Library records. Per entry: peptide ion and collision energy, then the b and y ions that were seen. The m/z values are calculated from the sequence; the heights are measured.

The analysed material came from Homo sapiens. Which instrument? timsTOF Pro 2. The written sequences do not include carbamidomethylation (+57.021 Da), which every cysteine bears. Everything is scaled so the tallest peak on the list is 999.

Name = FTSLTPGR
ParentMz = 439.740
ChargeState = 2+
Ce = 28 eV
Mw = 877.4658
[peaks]
630.3569   999 y6 / 430.2408   787 y4 / 329.1932   444 y3
543.3250   323 y5 / 249.1234   242 b2 / 731.4046   232 y7

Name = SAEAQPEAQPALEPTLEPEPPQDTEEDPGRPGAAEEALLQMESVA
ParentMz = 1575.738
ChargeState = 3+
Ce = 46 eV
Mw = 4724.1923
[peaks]
913.4593   999 y18++ / 912.4058   826 b9 / 1546.7037   654 y29++
1193.5797   555 b12 / 1369.1348   518 y26++ / 1100.0154   456 y21++
1322.6223   345 b13 / 1080.4956   296 b11 / 487.2147   271 b5
664.2971   259 y6 / 1633.8068   247 b16 / 713.3101   160 b7
1482.1824   148 y28++ / 536.2385   123 y5

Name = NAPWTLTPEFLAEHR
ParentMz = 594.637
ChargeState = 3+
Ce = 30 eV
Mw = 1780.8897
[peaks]
550.2802   999 y9++ / 998.5054   940 y8 / 499.7563   930 y8++
625.3416   646 y5 / 512.2576   529 y4 / 312.1779   500 y2
1212.6372   500 y10 / 657.3461   490 y11++ / 798.9121   480 y13++
441.2205   450 y3 / 772.4100   431 y6 / 313.1745   284 y5++
834.4307   274 y14++ / 1010.4942   235 b9 / 386.7086   225 y6++
1099.5531   215 y9 / 901.4526   137 y7 / 283.1401   108 b3
1313.6848   108 y11 / 683.3511   98 b6

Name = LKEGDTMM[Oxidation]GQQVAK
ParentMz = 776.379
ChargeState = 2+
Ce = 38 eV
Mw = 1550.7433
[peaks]
371.2289   999 b3 / 543.2773   540 b5 / 775.3655   450 b7
1181.5289   450 y11 / 777.3923   342 y7 / 1107.4810   315 b10
242.1863   216 b2 / 445.2769   189 y4 / 630.3569   180 y6
1405.6450   108 b13 / 1310.5715   99 y12 / 1334.6079   99 b12
573.3355   90 y5

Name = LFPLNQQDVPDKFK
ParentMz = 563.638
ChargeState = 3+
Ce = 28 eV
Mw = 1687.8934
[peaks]
317.6816   999 y5++ / 634.3559   796 y5 / 294.1812   643 y2
714.8777   610 y12++ / 261.1598   593 b2 / 976.5098   491 y8
422.2762   474 y3 / 848.4512   423 y7 / 666.3513   406 y11++
537.3031   356 y4 / 698.3670   237 b12++ / 1218.6113   237 y10
733.4243   203 y6

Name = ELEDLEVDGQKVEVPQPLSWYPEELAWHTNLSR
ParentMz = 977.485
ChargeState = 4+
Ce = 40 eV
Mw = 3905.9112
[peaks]
1615.7864   999 y13 / 457.2356   862 y7++ / 1212.1107   803 y20++
1452.7230   803 y12 / 1162.5765   744 y19++ / 1114.0502   725 y18++
1226.6277   725 y10 / 729.3301   705 b6 / 726.8651   607 y12++
904.9493   470 b16++ / 1050.0209   450 y17++ / 742.8594   431 b13++
984.5010   215 y8 / 1583.7799   215 b14 / 727.3846   196 y6